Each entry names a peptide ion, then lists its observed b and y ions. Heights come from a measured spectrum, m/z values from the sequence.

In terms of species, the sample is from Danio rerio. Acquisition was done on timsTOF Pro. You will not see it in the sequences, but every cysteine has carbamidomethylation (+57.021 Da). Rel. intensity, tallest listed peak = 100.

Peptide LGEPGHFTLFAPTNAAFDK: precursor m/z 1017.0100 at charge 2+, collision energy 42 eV
262.140 83 y2
409.208 100 y3
480.245 30 y4
551.282 85 y5
591.289 89 b6
665.325 20 y6
738.357 78 b7
863.426 54 y8
934.463 72 y9
952.489 63 b9
1081.531 20 y10
1099.557 22 b10
1170.594 20 b11
1295.663 41 y12

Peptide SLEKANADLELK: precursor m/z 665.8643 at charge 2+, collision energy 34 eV
260.197 72 y2
330.166 38 b3
389.239 27 y3
458.261 12 b4
502.324 30 y4
529.298 43 b5
617.350 31 y5
643.341 30 b6
688.388 44 y6
714.378 11 b7
802.430 60 y7
829.405 32 b8
873.468 100 y8
942.489 23 b9
1001.563 45 y9
1071.532 17 b10
1130.605 5 y10

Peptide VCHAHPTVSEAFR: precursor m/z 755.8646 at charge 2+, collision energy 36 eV
260.106 51 b2
393.224 12 y3
397.165 64 b3
468.202 100 b4
605.261 58 b5
609.299 33 y5
809.415 35 y7
906.468 25 y8
1043.527 30 y9
1114.564 80 y10
1251.623 63 y11

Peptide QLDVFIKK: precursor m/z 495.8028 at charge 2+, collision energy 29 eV
242.150 4 b2
275.208 100 y2
357.177 22 b3
388.292 89 y3
456.245 19 b4
535.360 58 y4
603.314 8 b5
634.429 45 y5
749.456 64 y6
844.493 18 b7
862.540 24 y7

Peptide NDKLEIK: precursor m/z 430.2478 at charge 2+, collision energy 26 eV
230.077 8 b2
260.197 43 y2
358.172 44 b3
389.239 41 y3
471.256 79 b4
502.324 100 y4
600.299 86 b5
630.419 79 y5
713.383 18 b6
745.445 30 y6